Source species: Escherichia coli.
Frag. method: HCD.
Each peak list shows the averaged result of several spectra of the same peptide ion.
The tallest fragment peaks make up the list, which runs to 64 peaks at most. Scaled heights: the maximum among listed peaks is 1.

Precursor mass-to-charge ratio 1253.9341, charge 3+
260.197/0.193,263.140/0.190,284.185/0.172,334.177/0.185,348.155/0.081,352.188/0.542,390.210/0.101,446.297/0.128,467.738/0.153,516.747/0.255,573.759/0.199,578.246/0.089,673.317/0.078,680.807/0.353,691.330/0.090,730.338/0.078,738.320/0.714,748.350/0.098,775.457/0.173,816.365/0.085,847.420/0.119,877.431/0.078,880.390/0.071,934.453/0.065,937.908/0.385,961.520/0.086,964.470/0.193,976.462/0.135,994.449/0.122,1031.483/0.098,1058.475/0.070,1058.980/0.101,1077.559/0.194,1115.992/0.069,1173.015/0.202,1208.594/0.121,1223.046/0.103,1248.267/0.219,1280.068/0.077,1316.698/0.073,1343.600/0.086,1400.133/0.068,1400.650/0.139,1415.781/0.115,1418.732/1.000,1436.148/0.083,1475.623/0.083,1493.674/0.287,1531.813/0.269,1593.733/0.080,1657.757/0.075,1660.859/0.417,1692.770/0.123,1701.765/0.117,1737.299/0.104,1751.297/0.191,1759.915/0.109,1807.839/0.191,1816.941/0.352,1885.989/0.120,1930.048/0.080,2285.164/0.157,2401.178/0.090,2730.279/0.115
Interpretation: MFNRPNRN[Deamidated]DVDDGVQDIQNDVNQLADSLESVLK
ID confidence: 0.45
Other possibilities: MFN[Deamidated]RPNRNDVDDGVQDIQNDVNQLADSLESVLK (0.30); MFNRPN[Deamidated]RNDVDDGVQDIQNDVNQLADSLESVLK (0.25)
Same sequence; the site is what is uncertain.
Source protein: Uncharacterized protein YgaM (ygaM, P0ADQ7)
Marked peaks for the first candidate: 260.197 [y2]; 446.297 [y4]; 573.759 [b9^2]; 680.807 [b11^2]; 738.320 [b12^2]; 775.457 [y7]; 816.365 [b14^2]; 880.390 [b15^2]; 937.908 [b16^2]; 961.520 [y9]; 994.449 [b17^2]; 1031.483 [b8]; 1058.475 [b18^2]; 1058.980 [b18^2 isotope]; 1173.015 [b20^2]; 1248.267 [parent-17^3]; 1316.698 [y12]; 1343.600 [b23^2]; 1400.133 [b24^2]; 1400.650 [b24^2 isotope]; 1415.781 [y13]; 1475.623 [b12]; 1657.757 [b29^2]; 1885.989 [y17]; 2285.164 [y21]